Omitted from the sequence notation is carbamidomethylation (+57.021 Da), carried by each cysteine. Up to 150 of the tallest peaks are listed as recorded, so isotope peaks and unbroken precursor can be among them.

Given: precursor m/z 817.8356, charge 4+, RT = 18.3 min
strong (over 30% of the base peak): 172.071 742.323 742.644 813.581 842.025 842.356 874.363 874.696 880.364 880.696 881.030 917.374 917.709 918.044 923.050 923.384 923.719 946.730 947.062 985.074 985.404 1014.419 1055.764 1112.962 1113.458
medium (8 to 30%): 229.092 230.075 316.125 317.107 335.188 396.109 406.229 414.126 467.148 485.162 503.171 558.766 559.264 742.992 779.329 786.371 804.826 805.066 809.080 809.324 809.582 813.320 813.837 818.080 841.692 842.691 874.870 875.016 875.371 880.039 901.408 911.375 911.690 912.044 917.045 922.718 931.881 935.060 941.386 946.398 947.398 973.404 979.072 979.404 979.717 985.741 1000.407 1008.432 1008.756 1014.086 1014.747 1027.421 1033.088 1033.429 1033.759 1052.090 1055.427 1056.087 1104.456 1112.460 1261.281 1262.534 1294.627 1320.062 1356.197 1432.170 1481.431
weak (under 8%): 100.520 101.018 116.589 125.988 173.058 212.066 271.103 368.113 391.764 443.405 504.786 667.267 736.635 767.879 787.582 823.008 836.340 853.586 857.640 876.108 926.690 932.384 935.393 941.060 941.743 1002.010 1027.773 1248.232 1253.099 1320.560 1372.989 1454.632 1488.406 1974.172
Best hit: NGGSDAQDGNQPQHN(deam)GESNEDSKDNHEASTK
Est. probability: 95%
Chemical formula: C125H190N44O60
Error: -1.1 ppm
Matched intensity: 61%
Bonds covered: 18 of 30
Source protein: PC4 and SFRS1-interacting protein (PSIP1, O75475)
Location: 479-509
Organism: Homo sapiens
Peak annotations: y24+++ M+1 = 880.696, y26+++ M+1 = 947.062, y24+++ = 880.364, y23+++ = 842.025, y27+++ M+1 = 985.404, y25+++ M+1 = 923.384, y23+++ M+1 = 842.356, y25+++ = 923.050, y24+++ M+2 = 881.030, y20++ = 1112.962, y26+++ = 946.730, b2 = 172.071, y27+++ = 985.074, y20++ M+1 = 1113.458, y16++ = 874.363, y28+++ M+1 = 1014.419, y20+++ = 742.323, precursor-NH3++++ = 813.581, y25+++ M+2 = 923.719, y26+++ M+2 = 947.398, y28+++ M+2 = 1014.747, y29+++ M+1 = 1033.429, y30+++ = 1052.090, y17++ = 931.881, y27+++ M+2 = 985.741, y10++ = 558.766, y23+++ M+2 = 842.691, y28+++ = 1014.086, precursor-NH3++++ M+1 = 813.837, y16++ M+1 = 874.870, y19-H2O++ = 1055.427, b5-NH3 = 414.126, y29+++ M+2 = 1033.759, y29+++ = 1033.088, y18++ = 1000.407, y8 = 901.408, b3 = 229.092, b4 = 316.125, int DN = 230.075, y20-NH3++ = 1104.456, precursor-H2O++++ = 813.320, int GGSD = 317.107, y23++ = 1262.534, y24++ = 1320.062, y10++ M+1 = 559.264, y3 = 335.188, b6-NH3 = 485.162, y4 = 406.229, y16++ M+2 = 875.371, y7 = 786.371, b3-NH3 = 212.066, y24++ M+1 = 1320.560, y22+++ = 823.008, y18+++ = 667.267, y17++ M+1 = 932.384

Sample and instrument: Taxon: Homo sapiens. Fragmentation mode: HCD.